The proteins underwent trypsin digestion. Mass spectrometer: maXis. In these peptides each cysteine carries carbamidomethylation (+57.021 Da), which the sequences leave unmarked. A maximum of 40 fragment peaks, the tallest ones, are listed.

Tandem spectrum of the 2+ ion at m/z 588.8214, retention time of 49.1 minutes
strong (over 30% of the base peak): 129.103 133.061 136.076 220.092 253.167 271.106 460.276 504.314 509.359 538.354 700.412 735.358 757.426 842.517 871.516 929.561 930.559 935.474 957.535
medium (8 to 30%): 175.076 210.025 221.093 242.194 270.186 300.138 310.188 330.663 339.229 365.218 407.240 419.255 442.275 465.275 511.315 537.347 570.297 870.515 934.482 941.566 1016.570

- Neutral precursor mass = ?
  A neutral mass of 1175.628 Da follows from (m/z − 1.00728) × 2.

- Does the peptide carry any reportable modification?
  None.

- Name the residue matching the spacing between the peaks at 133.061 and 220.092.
  The residue mass of serine (S) is 87.032, which matches the gap of 87.031.

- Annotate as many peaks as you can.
  133.061 [y_1] | 136.076 [immonium Y] | 220.092 [y_2] | 242.194 [a_2] | 253.167 [b_2-NH3] | 310.188 [b_3-NH3] | 407.240 [b_4-NH3] | 537.347 [b_5] | 700.412 [b_6] | 735.358 [y_7-H2O] | 757.426 [b_7] | 842.517 [a_8] | 870.515 [b_8] | 957.535 [b_9]

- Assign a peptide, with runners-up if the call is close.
  IRGPIYGISSN
Probability correct: 0.99
Also possible: nothing close

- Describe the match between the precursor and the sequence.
  A theoretical m/z of 588.8222 puts the error at -1.4 ppm.

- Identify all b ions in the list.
  b5, b6, b7, b8 and b9.

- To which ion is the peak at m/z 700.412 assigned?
  The annotation at m/z 700.412 is b_6, which stands for the first 6 residues (IRGPIY), charge 1+.

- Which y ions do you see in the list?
  y1 and y2.